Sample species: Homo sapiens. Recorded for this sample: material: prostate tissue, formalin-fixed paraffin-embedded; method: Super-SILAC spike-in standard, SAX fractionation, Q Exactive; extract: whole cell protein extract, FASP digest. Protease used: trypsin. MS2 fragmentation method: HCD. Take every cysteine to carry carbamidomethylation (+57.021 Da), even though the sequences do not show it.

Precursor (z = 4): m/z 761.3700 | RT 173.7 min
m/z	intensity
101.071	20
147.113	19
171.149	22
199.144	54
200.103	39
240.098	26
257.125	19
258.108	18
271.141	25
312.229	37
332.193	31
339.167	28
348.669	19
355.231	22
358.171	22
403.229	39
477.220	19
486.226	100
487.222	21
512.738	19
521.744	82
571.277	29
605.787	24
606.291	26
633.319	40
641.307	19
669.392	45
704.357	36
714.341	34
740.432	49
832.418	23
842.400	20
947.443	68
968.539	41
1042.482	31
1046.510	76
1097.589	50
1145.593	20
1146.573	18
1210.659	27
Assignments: 101.07 -> a1; 147.11 -> y1; 200.10 -> int AAG; 240.10 -> b2-NH3; 257.13 -> b2; 258.11 -> int EAG; 271.14 -> int AAGA; 332.19 -> y3; 339.17 -> b3-NH3; 358.17 -> int GTAQ; 403.23 -> y4; 633.32 -> y6; 704.36 -> y7; 714.34 -> b7; 832.42 -> y8; 842.40 -> b8; 947.44 -> y9; 1042.48 -> b10; 1046.51 -> y10
Assignment: QQVEGTAQEAVSAAGAAAQ(deam)QVVDQATEAGQK - uncertain, 40%; or QQVEGTAQEAVSAAGAAAQQ(deam)VVDQATEAGQK - outside chance, 35%; or QQVEGTAQEAVSAAGAAAQQVVDQATEAGQK with an M+1 precursor - outside chance, 15%
Organism: Homo sapiens